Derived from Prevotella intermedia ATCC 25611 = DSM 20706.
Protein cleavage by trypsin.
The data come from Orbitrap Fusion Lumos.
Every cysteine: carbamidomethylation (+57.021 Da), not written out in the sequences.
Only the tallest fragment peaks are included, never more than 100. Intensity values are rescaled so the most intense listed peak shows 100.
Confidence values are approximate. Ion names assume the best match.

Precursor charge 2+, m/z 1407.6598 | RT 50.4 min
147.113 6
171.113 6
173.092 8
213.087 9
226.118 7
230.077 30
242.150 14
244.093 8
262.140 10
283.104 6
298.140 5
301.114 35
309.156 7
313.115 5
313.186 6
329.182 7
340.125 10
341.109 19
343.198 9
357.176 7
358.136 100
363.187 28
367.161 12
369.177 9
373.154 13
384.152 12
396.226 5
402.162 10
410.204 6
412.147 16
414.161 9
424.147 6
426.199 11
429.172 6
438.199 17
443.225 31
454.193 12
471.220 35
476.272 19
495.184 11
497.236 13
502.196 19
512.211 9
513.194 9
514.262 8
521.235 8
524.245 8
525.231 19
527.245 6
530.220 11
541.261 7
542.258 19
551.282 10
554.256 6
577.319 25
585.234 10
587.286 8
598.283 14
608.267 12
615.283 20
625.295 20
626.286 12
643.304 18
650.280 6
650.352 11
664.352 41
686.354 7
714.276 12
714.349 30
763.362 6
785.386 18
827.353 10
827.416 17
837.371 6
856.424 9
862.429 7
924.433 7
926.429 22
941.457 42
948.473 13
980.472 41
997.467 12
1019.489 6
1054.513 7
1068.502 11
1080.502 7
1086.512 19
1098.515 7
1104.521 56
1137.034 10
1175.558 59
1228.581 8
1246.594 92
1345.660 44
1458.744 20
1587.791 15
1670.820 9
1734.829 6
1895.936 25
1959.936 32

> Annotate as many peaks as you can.
y(1) 147.113; int GI 171.113; int AT 173.092; int PD 213.087; int PGA 226.118; b(2) 230.077; int AGI 242.150; int DAG 244.093; y(2) 262.140; b(3)-H2O 283.104; b(3) 301.114; int AGIA 313.186; b(4)-H2O 340.125; b(4)-NH3 341.109; int GIAT 343.198; int DAGI 357.176; b(4) 358.136; y(3) 363.187; int PDPG 367.161; int PGAM[Oxidation] 373.154; int PDPGA 438.199; a(5) 443.225; b(5)-NH3 454.193; b(5) 471.220; y(4) 476.272; int PGAM[Oxidation]E 502.196; int AYNY 512.211; a(6) 514.262; b(6)-H2O 524.245; b(6)-NH3 525.231; b(6) 542.258; y(5) 577.319; int PDPGAM[Oxidation] 585.234; int PGAM[Oxidation]EL 615.283; b(7)-H2O 625.295; b(7) 643.304; y(6) 664.352; y(14)-H2O 2+ 785.386; y(7) 827.416; b(9)-H2O 837.371; y(8)-NH3 924.433; y(8) 941.457; y(18)-CH4SO 2+ 948.473; y(18) 2+ 980.472; y(20)-CH4SO 2+ 1054.513; b(12) 1080.502; y(20) 2+ 1086.512; y(9) 1104.521; y(21) 2+ 1137.034; y(10) 1175.558; y(11)-H2O 1228.581; y(11) 1246.594; y(12) 1345.660; y(13) 1458.744; y(14) 1587.791; y(15)-CH4SO 1670.820; y(15) 1734.829; y(18)-CH4SO 1895.936; y(18) 1959.936

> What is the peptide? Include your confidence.
NDAGIATPDPGAM[Oxidation]ELVAAYNYSTLTDK
Est. probability: 0.99

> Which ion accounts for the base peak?
The peak at m/z 358.136 is assigned to b(4), which represents the first 4 residues (NDAG), charge 1+.

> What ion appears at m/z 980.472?
Peak m/z 980.472 -> y(18) 2+: the last 18 residues (PGAMELVAAYNYSTLTDK), charge 2+.